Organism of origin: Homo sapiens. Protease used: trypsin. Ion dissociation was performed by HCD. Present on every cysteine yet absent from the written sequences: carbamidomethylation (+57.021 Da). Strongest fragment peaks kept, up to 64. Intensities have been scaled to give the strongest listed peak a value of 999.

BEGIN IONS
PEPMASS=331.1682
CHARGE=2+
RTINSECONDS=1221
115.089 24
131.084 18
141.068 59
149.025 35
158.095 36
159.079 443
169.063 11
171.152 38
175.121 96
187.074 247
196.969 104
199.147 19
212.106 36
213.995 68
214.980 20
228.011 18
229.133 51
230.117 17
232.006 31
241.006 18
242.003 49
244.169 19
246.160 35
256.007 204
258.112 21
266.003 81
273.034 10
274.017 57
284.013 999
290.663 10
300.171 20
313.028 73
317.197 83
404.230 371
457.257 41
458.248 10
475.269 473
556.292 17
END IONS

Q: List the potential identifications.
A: DAASAAR 99%

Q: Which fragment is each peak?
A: y1-NH3 = 158.095, a2 = 159.079, b2-H2O = 169.063, y1 = 175.121, b2 = 187.074, y2-NH3 = 229.133, a3 = 230.117, y2 = 246.160, b3 = 258.112, y3-NH3 = 300.171, y3 = 317.197, y4 = 404.230, y5-H2O = 457.257, y5 = 475.269

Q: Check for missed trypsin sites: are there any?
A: No.

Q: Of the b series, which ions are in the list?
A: b2 and b3.

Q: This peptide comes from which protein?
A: EKC/KEOPS complex subunit LAGE3 (LAGE3, Q14657), residues 48 to 54.